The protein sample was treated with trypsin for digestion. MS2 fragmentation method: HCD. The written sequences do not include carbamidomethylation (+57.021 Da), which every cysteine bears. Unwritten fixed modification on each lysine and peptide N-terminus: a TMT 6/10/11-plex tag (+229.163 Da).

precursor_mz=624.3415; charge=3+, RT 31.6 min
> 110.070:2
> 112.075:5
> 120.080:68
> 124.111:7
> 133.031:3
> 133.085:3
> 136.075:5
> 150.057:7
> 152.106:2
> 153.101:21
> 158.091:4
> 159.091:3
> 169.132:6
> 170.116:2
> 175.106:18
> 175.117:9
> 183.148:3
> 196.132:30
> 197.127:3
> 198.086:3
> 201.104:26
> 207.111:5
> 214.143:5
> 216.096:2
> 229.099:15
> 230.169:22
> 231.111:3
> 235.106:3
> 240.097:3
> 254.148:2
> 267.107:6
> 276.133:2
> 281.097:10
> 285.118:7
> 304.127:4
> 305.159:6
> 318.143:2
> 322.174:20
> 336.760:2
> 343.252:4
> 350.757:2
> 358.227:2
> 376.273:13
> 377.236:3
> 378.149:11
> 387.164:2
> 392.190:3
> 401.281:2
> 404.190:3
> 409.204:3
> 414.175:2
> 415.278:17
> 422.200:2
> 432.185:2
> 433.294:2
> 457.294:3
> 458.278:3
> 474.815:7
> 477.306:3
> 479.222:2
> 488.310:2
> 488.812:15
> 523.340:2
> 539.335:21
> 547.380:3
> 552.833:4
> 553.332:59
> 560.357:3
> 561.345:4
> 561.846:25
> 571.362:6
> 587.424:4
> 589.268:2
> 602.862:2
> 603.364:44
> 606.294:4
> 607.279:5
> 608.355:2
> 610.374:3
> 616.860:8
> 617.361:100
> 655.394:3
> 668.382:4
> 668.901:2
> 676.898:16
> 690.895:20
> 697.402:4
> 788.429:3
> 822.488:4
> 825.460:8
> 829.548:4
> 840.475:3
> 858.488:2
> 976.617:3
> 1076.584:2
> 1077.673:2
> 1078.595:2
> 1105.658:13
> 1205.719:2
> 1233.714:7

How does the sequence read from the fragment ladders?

At charge 3+, a precursor m/z of 624.3415 gives a neutral mass of 1870.003 Da.

y series, read from the C-terminus, starting from water plus a proton (19.018):
y1 150.057: +131.039 = M
y2 281.097: +131.040 = M
y3 378.149: +97.052 = P
Taking the last y ion from MH+ leaves 1492.86 = unidentified residues

b ladder, starting at 1.007 for a proton, read from the N-terminus:
b1 587.424: +586.417 = K(+229.16) with the terminal +229.16
b3 829.548: +242.124 = possibly E + L/I
b4 976.617: +147.069 = F
b5 1105.658: +129.041 = E
b6 1233.714: +128.056 = Q

Between the cleavages of b 1233.714 and y 378.149, by the precursor mass: 260.15 = possibly F + L/I

These steps get as far as K<gap 242.124>FEQ<gap 260.15>PMM, leaving the gaps open.

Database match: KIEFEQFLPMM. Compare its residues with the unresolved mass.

242.124 = IE (calculated 242.127)
260.15 = FL (calculated 260.152)
Its calculated mass is 1870.014 Da, and the precursor gives 1870.003.

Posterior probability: 0.99
Interpreted peaks: 120.080 Imm-F | 150.057 y1 | 230.169 tag ion | 281.097 y2 | 350.757 b2^2 | 378.149 y3 | 415.278 b3^2 | 488.812 b4^2 | 553.332 b5^2 | 587.424 b1 | 608.355 b6-H2O^2 | 617.361 b6^2 | 690.895 b7^2 | 829.548 b3 | 976.617 b4 | 1105.658 b5 | 1205.719 a6 | 1233.714 b6